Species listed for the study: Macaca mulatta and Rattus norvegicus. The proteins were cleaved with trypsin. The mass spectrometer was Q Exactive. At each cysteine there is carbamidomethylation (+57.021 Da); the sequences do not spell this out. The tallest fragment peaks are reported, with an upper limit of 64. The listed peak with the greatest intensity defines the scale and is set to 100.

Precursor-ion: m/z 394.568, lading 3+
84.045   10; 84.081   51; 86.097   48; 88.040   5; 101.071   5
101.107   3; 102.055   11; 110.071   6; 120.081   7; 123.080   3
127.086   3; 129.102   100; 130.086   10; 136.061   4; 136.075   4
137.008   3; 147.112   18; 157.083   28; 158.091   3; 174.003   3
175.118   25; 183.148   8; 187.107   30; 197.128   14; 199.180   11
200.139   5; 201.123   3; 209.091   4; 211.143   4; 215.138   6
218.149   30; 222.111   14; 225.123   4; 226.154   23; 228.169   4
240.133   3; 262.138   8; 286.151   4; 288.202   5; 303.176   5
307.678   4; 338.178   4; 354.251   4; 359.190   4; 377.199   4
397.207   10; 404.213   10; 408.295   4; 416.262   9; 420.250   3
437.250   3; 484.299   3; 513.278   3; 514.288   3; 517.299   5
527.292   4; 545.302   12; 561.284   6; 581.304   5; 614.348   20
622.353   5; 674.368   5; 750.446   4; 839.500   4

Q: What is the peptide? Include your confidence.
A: DVKPKPIADAK
ID confidence: 0.99

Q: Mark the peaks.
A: K-17 immonium (84.081) | L/I immonium (86.097) | a_1 (88.040) | K immonium (101.107) | y_1-18 (129.102) | y_1-17 (130.086) | y_1 (147.112) | a_2 (187.107) | y_2-18 (200.139) | y_2-17 (201.123) | y_2 (218.149) | y_6^2 (307.678) | KPK internal (354.251) | PIAD internal (397.207) | y_4 (404.213) | y_8^2 (420.250) | y_9^2 (484.299) | y_5 (517.299) | y_6 (614.348) | PKPIAD internal (622.353) | y_8 (839.500)

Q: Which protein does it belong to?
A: Microtubule-associated protein (MAP4, F7BEU8, Macaca mulatta), residues 1898 to 1908; the same sequence is also encoded elsewhere (other genes: 2).

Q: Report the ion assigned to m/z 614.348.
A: m/z 614.348 is y_6: the last 6 residues (PIADAK), charge 1+.

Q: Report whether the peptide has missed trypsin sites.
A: There are none.

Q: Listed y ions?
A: y1, y2, y4, y5, y6, y8 and y9.